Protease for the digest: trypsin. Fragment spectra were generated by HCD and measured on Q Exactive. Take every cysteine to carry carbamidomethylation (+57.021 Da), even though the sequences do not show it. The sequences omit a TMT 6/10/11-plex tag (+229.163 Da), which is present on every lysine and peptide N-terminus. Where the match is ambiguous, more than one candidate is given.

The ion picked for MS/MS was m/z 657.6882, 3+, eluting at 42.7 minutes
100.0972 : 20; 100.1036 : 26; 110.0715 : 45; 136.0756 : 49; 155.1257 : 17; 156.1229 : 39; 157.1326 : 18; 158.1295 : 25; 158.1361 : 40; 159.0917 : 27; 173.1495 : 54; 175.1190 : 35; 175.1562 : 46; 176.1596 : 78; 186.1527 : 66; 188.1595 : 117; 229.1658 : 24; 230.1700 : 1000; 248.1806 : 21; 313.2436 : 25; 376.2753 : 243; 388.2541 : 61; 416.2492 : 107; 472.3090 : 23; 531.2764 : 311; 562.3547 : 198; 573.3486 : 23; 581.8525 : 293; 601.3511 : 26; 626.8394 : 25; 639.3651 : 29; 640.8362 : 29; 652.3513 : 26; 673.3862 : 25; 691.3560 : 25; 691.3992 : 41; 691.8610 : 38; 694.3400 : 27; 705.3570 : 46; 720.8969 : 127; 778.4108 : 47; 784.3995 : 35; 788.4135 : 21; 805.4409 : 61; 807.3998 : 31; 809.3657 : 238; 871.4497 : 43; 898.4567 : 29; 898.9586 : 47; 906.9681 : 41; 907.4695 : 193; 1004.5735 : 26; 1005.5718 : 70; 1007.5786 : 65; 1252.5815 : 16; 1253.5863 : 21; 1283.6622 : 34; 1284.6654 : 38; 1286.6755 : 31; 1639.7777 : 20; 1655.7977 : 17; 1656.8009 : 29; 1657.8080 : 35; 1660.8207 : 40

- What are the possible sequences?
  WDYDKNEWK
Probability correct: 99%
Close rivals: none

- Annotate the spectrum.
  {"136.0756": "immonium Y", "159.0917": "immonium W", "230.1700": "whole tag", "376.2753": "y1+", "388.2541": "a1+", "416.2492": "b1+", "472.3090": "internal-KN", "531.2764": "b2+", "562.3547": "y2+", "581.8525": "y5++", "601.3511": "internal-KNE", "639.3651": "y6++", "640.8362": "b6++", "673.3862": "y3-H2O+", "691.3992": "y3+", "694.3400": "b3+", "705.3570": "b7++", "720.8969": "y7++", "778.4108": "y8++", "788.4135": "y4-NH3+", "805.4409": "y4+", "809.3657": "b4+"}

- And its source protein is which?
  Cytochrome c oxidase subunit 4 isoform 1, mitochondrial (Cox4i1, P19783), residues 160 to 168.

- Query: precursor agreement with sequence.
  With a calculated m/z of 657.6908, the error comes to -4.0 ppm.

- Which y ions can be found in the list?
  y1, y2, y3, y4, y5, y6, y7 and y8.

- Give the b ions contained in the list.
  b1, b2, b3, b4, b6 and b7.